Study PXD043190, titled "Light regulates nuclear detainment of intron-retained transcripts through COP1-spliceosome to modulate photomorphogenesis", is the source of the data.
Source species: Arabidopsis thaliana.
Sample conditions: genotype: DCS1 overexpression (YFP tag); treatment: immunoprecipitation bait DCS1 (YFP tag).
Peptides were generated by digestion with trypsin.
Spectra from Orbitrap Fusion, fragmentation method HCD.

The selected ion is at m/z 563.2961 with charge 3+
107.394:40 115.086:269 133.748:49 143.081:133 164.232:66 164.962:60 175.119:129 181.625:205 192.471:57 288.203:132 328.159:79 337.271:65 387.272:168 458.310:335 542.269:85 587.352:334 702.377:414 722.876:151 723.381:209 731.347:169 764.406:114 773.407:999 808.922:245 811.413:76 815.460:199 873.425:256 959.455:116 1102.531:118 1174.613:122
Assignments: 175.12 y(1), 288.20 y(2), 387.27 y(3), 458.31 y(4), 587.35 y(5), 702.38 y(6), 815.46 y(7), 1174.61 y(10), 722.88 y(12)++, 773.41 y(13)++, 808.92 y(14)++, 143.08 b(2), 873.43 b(8), 764.41 y(13)-H2O++, 542.27 b(10)-H2O++, 115.09 a(2), 723.38 y(12)++ 13C
Putative peptide: AATNRPFDLDEAVIR (near certain)
Elemental formula: C73H118N22O24 | Calculated mass: 1686.8689 Da | Mass error: -1.5 ppm | Backbone bonds with an ion: 11 of 14 | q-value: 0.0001 | Observed mass: 1686.866 Da | Termini: one end was not made by the enzyme | Order taken from the database: N4-R5, P6-D8